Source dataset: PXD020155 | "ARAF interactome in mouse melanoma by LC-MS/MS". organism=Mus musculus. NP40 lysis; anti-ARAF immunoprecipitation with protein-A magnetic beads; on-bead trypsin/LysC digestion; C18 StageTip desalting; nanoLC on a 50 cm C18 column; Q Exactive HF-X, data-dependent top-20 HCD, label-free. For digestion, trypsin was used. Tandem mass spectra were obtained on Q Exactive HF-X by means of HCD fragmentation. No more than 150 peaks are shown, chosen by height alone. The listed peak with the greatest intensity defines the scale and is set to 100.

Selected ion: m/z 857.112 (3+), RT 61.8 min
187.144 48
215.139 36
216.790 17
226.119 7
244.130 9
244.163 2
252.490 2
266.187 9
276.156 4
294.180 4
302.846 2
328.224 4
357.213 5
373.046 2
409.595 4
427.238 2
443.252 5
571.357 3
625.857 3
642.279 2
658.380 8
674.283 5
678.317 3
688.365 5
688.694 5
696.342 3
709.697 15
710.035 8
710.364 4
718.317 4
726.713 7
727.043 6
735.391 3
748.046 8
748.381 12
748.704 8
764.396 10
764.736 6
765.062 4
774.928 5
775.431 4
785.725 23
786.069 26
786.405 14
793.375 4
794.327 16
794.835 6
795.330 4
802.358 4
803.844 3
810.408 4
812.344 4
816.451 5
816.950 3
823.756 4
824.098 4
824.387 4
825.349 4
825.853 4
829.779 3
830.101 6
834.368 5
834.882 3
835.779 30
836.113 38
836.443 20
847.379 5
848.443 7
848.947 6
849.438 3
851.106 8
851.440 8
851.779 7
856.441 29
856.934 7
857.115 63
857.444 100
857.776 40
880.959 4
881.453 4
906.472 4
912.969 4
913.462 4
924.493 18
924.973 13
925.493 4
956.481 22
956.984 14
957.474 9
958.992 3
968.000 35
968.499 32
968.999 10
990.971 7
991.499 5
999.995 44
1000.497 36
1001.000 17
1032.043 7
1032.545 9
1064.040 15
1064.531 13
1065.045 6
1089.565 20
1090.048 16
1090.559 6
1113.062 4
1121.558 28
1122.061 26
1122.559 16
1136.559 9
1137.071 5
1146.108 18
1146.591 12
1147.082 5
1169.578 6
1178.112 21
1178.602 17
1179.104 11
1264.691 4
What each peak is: 810.408 -> y7, 774.928 -> y14²⁺, 848.443 -> y15²⁺, 912.969 -> y16²⁺, 956.481 -> y17²⁺, 999.995 -> y18²⁺, 1064.040 -> y19²⁺, 1121.558 -> y20²⁺, 748.046 -> y20³⁺, 1178.112 -> y21²⁺, 215.139 -> b2, 328.224 -> b3, 443.252 -> b4, 658.380 -> b6, 906.472 -> y8-NH3, 968.000 -> y18-CH4SO²⁺, 991.499 -> y18-NH3²⁺, 1032.043 -> y19-CH4SO²⁺, 1089.565 -> y20-CH4SO²⁺, 1113.062 -> y20-NH3²⁺, 1146.108 -> y21-CH4SO²⁺, 187.144 -> a2, 835.779 -> precursor-CH4SO³⁺, 851.106 -> precursor-H2O³⁺, 857.115 -> precursor³⁺, 357.213 -> int(IDK), 748.381 -> y20³⁺ M+1, 775.431 -> y14²⁺ M+1, 836.113 -> precursor-CH4SO³⁺ M+1, 836.443 -> precursor-CH4SO³⁺ M+2, 848.947 -> y15²⁺ M+1, 851.440 -> precursor-H2O³⁺ M+1, 851.779 -> precursor-H2O³⁺ M+2, 857.444 -> precursor³⁺ M+1, 857.776 -> precursor³⁺ M+2, 956.984 -> y17²⁺ M+1, 968.499 -> y18-CH4SO²⁺ M+1, 968.999 -> y18-CH4SO²⁺ M+2, 1000.497 -> y18²⁺ M+1, 1001.000 -> y18²⁺ M+2, 1032.545 -> y19-CH4SO²⁺ M+1, 1122.061 -> y20²⁺ M+1, 1122.559 -> y20²⁺ M+2
Best hit: TIIDKSSEM[+15.9949]GIENVILGMPHRGR (fairly high)
Modified residues: oxidation on M9; Chemical formula: C108H185N33O35S2; Matched intensity: 62%; Backbone bonds with an ion: 9 of 22; Observed mass: 2568.314 Da; Order not shown by the fragments: T1-I2, G10-L16, G17-R23